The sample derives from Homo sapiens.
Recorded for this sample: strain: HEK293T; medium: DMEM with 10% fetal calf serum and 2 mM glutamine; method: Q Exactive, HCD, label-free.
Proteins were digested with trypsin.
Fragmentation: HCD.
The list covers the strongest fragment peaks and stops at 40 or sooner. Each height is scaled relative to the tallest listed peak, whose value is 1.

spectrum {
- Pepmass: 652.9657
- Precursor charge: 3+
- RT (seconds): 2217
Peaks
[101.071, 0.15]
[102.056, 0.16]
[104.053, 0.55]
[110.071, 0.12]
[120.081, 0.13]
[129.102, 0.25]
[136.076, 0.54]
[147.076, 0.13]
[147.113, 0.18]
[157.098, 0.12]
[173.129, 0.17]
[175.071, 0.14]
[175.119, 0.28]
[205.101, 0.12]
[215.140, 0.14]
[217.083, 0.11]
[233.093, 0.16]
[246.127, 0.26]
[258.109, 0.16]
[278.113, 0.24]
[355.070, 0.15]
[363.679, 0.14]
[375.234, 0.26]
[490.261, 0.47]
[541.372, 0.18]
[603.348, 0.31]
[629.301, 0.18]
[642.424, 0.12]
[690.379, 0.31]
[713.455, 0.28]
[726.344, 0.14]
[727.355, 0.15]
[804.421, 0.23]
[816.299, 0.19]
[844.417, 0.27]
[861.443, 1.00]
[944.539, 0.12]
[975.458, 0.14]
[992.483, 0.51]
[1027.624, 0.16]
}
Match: SSTEGSESSIMGNSIDTVR (secure)
Modifications: none
Calculated mass: 1955.8742 Da
Precursor error: +0.5 ppm
Matched intensity: 53%
Backbone bonds with an ion: 9 of 18
Protein match: Centrosomal protein of 97 kDa (CEP97, Q8IW35)
Observed mass: 1955.875 Da
Peak assignments: 175.119 [y1 +R], 375.234 [y3 +TV], 490.261 [y4 +D], 603.348 [y5 +I], 690.379 [y6 +S], 804.421 [y7 +N], 861.443 [y8 +G], 992.483 [y9 +M], 175.071 [b2 +SS], 844.417 [y8-NH3], 975.458 [y9-NH3], 258.109 [b3-H2O], 147.076 [a2], 217.083 [SE internal], 102.056 [imm E], 104.053 [imm M]